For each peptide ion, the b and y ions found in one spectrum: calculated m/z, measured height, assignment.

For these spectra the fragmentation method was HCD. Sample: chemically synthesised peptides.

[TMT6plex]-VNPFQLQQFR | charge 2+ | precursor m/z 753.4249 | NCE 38
175.12 3899 y1+
322.19 1100 y2+
329.24 8198 b1+
443.28 10000 b2+
450.25 1000 y3+
532.29 200 y8++
540.33 600 b3+
578.30 1100 y4+
687.40 2100 b4+
691.39 1100 y5+
815.46 3401 b5+
819.45 1000 y6+
928.55 1300 b6+
966.52 700 y7+
1056.60 800 b7+
1063.57 3899 y8+
1177.61 3601 y9+
1184.66 300 b8+
1331.73 400 b9+

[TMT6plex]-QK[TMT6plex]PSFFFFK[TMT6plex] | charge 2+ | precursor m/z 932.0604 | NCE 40
358.23 8501 b1+
376.28 10000 y1+
523.34 5898 y2+
523.82 900 b5++
670.41 4600 y3+
715.49 9902 b2+
753.45 2000 y8++
817.48 3101 y4+
899.57 1500 b4+
964.55 1500 y5+
1046.64 3899 b5+
1051.58 1400 y6+
1148.63 8901 y7+
1193.71 2900 b6+
1340.78 1100 b7+
1505.89 1200 y8+

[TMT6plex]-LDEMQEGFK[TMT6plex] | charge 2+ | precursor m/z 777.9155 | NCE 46
343.25 2600 b1+
376.28 2800 y1+
458.28 10000 b2+
523.34 900 y2+
580.37 1801 y3+
587.32 6299 b3+
709.41 800 y4+
718.36 1899 b4+
837.47 200 y5+
846.42 1300 b5+
968.51 200 y6+
975.47 500 b6+
1032.49 400 b7+

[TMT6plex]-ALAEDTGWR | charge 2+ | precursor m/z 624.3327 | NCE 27
175.12 1200 y1+
301.21 1100 b1+
361.20 100 y2+
414.29 800 b2+
418.22 200 y3+
485.33 400 b3+
519.27 10000 y4+
614.37 1100 b4+
634.29 600 y5+
729.40 8198 b5+
763.34 200 y6+
830.45 400 b6+
834.37 500 y7+
887.47 1000 b7+
947.46 500 y8+
1073.55 300 b8+

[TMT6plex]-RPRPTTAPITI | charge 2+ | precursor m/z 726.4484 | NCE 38
132.10 900 y1+
233.15 7500 y2+
386.27 9902 b1+
443.29 3701 y4+
469.79 1700 b6++
505.31 5298 b7++
514.32 1200 y5+
553.84 6699 b8++
610.38 7100 b9++
660.90 5601 b10++
813.47 1000 y8+
1009.61 1300 b7+
1066.63 10000 y10+
1219.75 700 b9+

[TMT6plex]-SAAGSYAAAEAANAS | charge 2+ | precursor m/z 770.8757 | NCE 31
177.09 488 y2+
291.13 976 y3+
317.20 488 b1+
362.17 488 y4+
388.24 732 b2+
433.20 488 y5+
459.28 1219 b3+
516.30 732 b4+
603.33 2683 b5+
766.39 4392 b6+
837.43 8541 b7+
908.47 10000 b8+
979.50 5366 b9+
1108.55 4634 b10+
1179.58 2196 b11+
1250.62 1464 b12+